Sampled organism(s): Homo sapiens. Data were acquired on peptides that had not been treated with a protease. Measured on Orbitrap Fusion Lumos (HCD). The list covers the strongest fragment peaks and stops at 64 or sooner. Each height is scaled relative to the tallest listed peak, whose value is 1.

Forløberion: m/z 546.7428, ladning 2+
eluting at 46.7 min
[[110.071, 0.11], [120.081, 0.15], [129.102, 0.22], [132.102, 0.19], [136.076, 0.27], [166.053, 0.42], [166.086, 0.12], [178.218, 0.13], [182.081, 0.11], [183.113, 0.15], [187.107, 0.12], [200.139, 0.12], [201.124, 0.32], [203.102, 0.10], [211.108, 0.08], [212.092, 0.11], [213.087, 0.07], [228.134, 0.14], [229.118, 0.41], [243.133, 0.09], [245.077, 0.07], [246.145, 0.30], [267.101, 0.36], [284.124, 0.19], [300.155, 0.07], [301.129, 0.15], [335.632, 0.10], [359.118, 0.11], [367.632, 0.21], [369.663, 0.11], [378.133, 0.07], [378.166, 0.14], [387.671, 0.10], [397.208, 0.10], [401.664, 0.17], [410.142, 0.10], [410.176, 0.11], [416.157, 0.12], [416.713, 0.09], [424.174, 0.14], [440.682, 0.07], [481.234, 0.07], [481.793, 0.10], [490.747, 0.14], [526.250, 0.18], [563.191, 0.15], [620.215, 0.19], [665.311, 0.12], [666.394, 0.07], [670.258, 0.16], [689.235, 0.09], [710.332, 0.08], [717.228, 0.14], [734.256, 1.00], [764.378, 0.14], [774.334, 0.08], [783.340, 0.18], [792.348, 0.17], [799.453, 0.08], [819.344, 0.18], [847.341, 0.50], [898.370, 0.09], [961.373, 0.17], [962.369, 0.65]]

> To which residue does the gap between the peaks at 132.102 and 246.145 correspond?
It works out to 114.043, which fits asparagine (N) (residue mass 114.043).

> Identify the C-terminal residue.
Leucine or isoleucine, L/I.

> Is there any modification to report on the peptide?
Yes, this peptide carries oxidation on M4.

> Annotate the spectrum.
y1 132.102
y2 246.145
b2 301.129
b3 416.157
b4 563.191
b5 620.215
b6 734.256
b6^2 367.632
b7 847.341
b7^2 424.174
y2-18 228.134
y2-17 229.118
b6-64 670.258
b6-17 717.228
b6-17^2 359.118
b7-64 783.340
a7 819.344
imm(H) 110.071
imm(Y) 136.076

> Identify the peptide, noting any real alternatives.
YHDM[Oxidation]GNINL
Match confidence: high
Other possibilities: n/a

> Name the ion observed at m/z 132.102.
m/z: 132.102 | Ion: y1 | Description: the last residue (L), charge 1+

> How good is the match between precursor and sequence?
The theoretical value, m/z 546.7426, yields a relative error of +0.4 ppm.